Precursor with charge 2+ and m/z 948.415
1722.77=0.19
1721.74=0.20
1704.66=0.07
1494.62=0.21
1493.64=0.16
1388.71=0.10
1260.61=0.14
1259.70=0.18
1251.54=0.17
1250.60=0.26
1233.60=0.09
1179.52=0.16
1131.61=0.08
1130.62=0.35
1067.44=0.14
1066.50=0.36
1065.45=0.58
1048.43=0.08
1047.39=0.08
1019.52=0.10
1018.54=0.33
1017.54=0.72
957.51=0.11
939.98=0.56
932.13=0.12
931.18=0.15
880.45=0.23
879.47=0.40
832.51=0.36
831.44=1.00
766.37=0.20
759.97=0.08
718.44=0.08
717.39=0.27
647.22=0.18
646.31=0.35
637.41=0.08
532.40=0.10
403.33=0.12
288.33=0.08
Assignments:
288.33 → y2 +IR
403.33 → y3 +D
532.40 → y4 +E
646.31 → y5 +N
717.39 → y6 +A
831.44 → y7 +N
1017.54 → y8 +W
1130.62 → y9 +L
1259.70 → y10 +E
759.97 → y12 2+ +MQ
637.41 → b5
766.37 → b6 +E
879.47 → b7 +L
1065.45 → b8 +W
1179.52 → b9 +N
1250.60 → b10 +A
1493.64 → b12 +NE
1721.74 → b14 +DI
1047.39 → b8-H2O
1048.43 → b8-NH3
1233.60 → b10-NH3
1704.66 → b14-NH3
647.22 → y5 isotope
718.44 → y6 isotope
832.51 → y7 isotope
880.45 → b7 isotope
1018.54 → y8 isotope
1066.50 → b8 isotope
1131.61 → y9 isotope
1251.54 → b10 isotope
1260.61 → y10 isotope
1722.77 → b14 isotope
Proposed peptide: DFDMQELWNANEDIR
Probability: 0.99
PTMs: none
Molecular formula: C81H118N22O29S
Organism: Eubacterium limosum

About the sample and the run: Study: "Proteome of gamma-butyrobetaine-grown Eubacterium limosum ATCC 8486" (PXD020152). The sample was taken from Eubacterium limosum. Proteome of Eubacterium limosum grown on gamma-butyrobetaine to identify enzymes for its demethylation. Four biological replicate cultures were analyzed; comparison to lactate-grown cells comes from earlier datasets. Sample details: strain: ATCC 8486; genome: CP019962.1; material: cells; treatment: gamma-butyrobetaine as growth substrate; dose: 50 mM; medium: defined anaerobic low salt medium. The peptides come from proteins digested with trypsin. The mass spectrometer used for acquisition was Orbitrap Fusion. Expect fragment mass errors of up to 0.5 m/z.